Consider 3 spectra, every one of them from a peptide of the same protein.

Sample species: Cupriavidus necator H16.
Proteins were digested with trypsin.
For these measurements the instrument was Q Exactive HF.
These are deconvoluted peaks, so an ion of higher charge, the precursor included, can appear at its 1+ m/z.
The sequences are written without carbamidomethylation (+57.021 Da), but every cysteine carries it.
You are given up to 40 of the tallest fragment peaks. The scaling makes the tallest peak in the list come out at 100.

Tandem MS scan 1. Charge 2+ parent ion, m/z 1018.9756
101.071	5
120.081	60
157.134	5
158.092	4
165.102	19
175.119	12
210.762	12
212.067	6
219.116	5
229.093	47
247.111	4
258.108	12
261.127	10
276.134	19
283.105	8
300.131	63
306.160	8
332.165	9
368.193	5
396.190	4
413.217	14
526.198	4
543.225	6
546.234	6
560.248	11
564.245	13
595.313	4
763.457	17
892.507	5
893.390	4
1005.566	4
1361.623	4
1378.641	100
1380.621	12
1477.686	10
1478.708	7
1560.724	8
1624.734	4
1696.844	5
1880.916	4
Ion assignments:
175.119  y1
306.160  y2
564.245  y4
893.390  y7
1378.641  y12
1477.686  y13
1624.734  y14
229.093  b2
300.131  b3
413.217  b4
560.248  b5
158.092  y1-NH3
546.234  y4-H2O
1361.623  y12-NH3
212.067  b2-NH3
283.105  b3-NH3
396.190  b4-NH3
543.225  b5-NH3
219.116  internal-M(ox)V-CO
247.111  internal-M(ox)V
261.127  internal-IM(ox)
332.165  internal-AIM(ox)
Peptide matches: {"NNAIM(ox)VPMASVLTDEEMR": "99%"}

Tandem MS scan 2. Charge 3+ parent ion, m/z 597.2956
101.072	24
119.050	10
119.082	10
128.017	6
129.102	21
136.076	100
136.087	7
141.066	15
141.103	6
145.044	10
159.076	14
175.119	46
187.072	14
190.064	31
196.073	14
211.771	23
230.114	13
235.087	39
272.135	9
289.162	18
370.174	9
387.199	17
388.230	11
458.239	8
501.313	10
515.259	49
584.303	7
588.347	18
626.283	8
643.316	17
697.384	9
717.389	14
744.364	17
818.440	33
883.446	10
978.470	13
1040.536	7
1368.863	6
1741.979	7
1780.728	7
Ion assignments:
175.119  y1
387.199  y3
458.239  y4
515.259  y5
643.316  y6
744.364  y7
187.072  b2
883.446  b9
272.135  y2-H2O
370.174  y3-NH3
159.076  a2
230.114  internal-TQ
584.303  internal-PAKGET
101.072  imm Q
136.076  imm Y
Peptide matches: {"ADPAKGETLYTQGAPDR": "99%"}

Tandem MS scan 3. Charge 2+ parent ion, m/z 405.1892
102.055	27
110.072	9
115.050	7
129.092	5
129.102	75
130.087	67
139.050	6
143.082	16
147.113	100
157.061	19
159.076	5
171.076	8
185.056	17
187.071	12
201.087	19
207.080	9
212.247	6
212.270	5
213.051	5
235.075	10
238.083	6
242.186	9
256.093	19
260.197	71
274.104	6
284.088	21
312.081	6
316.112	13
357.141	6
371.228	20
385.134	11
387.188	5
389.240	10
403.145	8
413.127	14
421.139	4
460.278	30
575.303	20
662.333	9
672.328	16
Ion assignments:
147.113  y1
260.197  y2
389.240  y3
460.278  y4
575.303  y5
662.333  y6
235.075  b2
421.139  b4
129.102  y1-H2O
130.087  y1-NH3
242.186  y2-H2O
371.228  y3-H2O
171.076  b2-CH4SO
357.141  b4-CH4SO
207.080  a2
159.076  internal-DA-CO
187.071  internal-DA
201.087  internal-AE
256.093  internal-SDA-H2O
274.104  internal-SDA
316.112  internal-DAE
403.145  internal-SDAE
102.055  imm E
Peptide matches: {"M(ox)SDAEIK": "99%"}

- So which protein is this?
  C-type cytochrome (H16_A3451, Q0K652).

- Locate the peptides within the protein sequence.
  ADPAKGETLYTQGAPDR (34-50), NNAIMVPMASVLTDEEMR (94-111), MSDAEIK (203-209).

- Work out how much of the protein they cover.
  Together they cover 42 out of 219 residues (19%).